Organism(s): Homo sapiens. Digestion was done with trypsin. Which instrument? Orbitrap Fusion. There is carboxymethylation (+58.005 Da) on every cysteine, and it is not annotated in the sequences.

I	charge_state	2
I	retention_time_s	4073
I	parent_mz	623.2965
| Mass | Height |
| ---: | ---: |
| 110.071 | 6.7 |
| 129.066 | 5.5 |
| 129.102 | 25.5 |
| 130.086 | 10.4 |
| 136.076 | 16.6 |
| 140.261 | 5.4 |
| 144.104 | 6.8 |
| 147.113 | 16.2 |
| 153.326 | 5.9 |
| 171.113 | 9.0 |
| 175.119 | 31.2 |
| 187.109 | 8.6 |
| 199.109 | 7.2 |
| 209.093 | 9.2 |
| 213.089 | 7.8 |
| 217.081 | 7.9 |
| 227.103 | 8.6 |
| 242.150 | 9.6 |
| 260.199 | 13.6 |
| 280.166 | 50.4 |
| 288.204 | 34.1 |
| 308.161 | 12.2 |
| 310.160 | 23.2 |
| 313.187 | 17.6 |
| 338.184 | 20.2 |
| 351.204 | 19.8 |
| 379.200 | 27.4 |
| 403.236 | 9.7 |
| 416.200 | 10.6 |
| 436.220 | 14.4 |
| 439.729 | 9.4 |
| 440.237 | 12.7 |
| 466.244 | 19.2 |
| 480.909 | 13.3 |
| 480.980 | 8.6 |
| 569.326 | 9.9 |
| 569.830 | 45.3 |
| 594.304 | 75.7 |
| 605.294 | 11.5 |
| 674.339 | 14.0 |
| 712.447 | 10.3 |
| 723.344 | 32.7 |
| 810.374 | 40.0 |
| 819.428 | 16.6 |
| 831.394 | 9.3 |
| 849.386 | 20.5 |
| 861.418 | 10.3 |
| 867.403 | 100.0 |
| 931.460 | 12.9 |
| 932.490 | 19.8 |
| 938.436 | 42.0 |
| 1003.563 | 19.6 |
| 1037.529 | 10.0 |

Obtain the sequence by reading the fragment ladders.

Converting the precursor at m/z 623.2965 (2+) to neutral mass gives 1244.578 Da.

Start at 19.018 (water plus a proton) and follow the y series from the C-terminus:
y1 175.119: +156.101 = R
y2 338.184: +163.065 = Y
y3 466.244: +128.060 = Q
y ion 594.304: +128.060 = a gap (could be Q, or A + G, in either order)
y ion 723.344: +129.040 = E
y ion 810.374: +87.030 = S
y ion 867.403: +57.029 = G
y ion 938.436: +71.033 = A
Last y -> MH+ (whole peptide): 307.15 = a stretch of undetermined residues

Start at 1.007 (a proton) and follow the b series from the N-terminus:
b2 209.093: +208.086 = a gap (could be A + H, in either order)
b3 308.161: +99.068 = V
b4 379.200: +71.039 = A
b5 436.220: +57.020 = G

Together the steps give [208.086]VAGSE[128.060]QYR, with each open stretch written as its mass.

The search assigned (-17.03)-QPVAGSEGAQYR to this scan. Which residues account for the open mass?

(-17.03)-QP weighs 208.085, for the gap of 208.086.
GA weighs 128.059, for the gap of 128.060.
Calculated mass 1244.579 Da; observed 1244.578 Da.

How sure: 0.99
Interpreted peaks:
m/z 129.07: internal AG
m/z 136.08: imm(Y)
m/z 171.11: internal VA
m/z 175.12: y1
m/z 209.09: b2
m/z 217.08: internal SE
m/z 280.17: a3
m/z 308.16: b3
m/z 338.18: y2
m/z 351.20: a4
m/z 379.20: b4
m/z 436.22: b5
m/z 466.24: y3
m/z 594.30: y5
m/z 723.34: y6
m/z 810.37: y7
m/z 849.39: y8-H2O
m/z 867.40: y8
m/z 938.44: y9